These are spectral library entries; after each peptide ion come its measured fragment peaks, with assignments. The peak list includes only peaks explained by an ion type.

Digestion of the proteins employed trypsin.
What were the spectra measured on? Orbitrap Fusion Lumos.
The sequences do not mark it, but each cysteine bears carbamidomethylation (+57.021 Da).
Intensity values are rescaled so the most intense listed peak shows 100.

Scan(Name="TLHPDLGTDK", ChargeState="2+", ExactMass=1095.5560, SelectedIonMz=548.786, peakList=[(745.371, 100, "y7"), (882.429, 64, "y8"), (110.071, 44, "immonium H"), (352.197, 41, "b3"), (864.418, 21, "y8-H2O"), (533.292, 20, "y5"), (187.144, 19, "a2"), (599.264, 10, "PDLGTD internal"), (727.360, 9, "y7-H2O"), (648.319, 8, "y6"), (334.185, 8, "b3-H2O"), (147.112, 7, "y1"), (129.102, 6, "y1-H2O"), (235.120, 4, "HP internal"), (420.206, 4, "y4"), (130.086, 4, "y1-NH3"), (262.140, 4, "y2"), (251.150, 3, "LH internal"), (215.138, 3, "b2"), (213.087, 2, "PD internal"), (515.281, 2, "y5-H2O"), (363.187, 2, "y3"), (350.144, 2, "HPD internal"), (387.185, 2, "DLGT internal"), (631.296, 1, "y6-NH3"), (326.171, 1, "PDL internal"), (498.263, 1, "y9++"), (835.426, 1, "b8"), (734.386, 1, "b7"), (564.277, 1, "b5")])
Reliability: 99%

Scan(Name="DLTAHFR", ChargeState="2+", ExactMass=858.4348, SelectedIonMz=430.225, peakList=[(631.330, 100, "y5"), (201.123, 100, "a2"), (530.283, 52, "y4"), (459.246, 32, "y3"), (322.187, 17, "y2"), (229.118, 14, "b2"), (175.119, 14, "y1"), (613.319, 8, "y5-H2O"), (110.071, 8, "immonium H"), (310.150, 8, "TAH internal"), (442.219, 8, "y3-NH3"), (614.304, 7, "y5-NH3"), (145.097, 5, "TA-CO internal"), (209.103, 5, "AH internal"), (285.135, 5, "HF internal"), (744.413, 4, "y6"), (513.256, 3, "y4-NH3"), (330.165, 3, "b3"), (305.160, 3, "y2-NH3"), (859.442, 3, "p"), (173.092, 2, "TA internal"), (457.217, 2, "TAHF internal"), (356.169, 2, "AHF internal"), (292.140, 2, "TAH-H2O internal"), (120.081, 2, "immonium F"), (726.404, 2, "y6-H2O"), (158.092, 2, "y1-NH3"), (257.140, 1, "HF-CO internal"), (155.081, 1, "TA-H2O internal"), (383.192, 1, "b4-H2O")])
Reliability: 99%

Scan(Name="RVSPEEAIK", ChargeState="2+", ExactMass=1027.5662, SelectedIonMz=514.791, peakList=[(1028.573, 100, "p"), (769.382, 42, "b7"), (698.345, 30, "b6"), (882.466, 18, "b8"), (147.113, 18, "y1"), (854.471, 18, "a8"), (130.086, 10, "y1-NH3"), (569.303, 9, "b5"), (741.385, 9, "a7"), (129.102, 8, "y1-H2O"), (260.197, 6, "y2"), (331.234, 4, "y3"), (157.133, 3, "AI-CO internal"), (185.128, 3, "AI internal"), (506.276, 2, "p-NH3++"), (460.276, 2, "y4"), (752.359, 2, "b7-NH3"), (102.054, 2, "immonium E"), (670.348, 2, "a6"), (681.320, 1, "b6-NH3"), (314.170, 1, "EAI internal"), (343.208, 1, "b3"), (541.307, 1, "a5")])
Reliability: 99%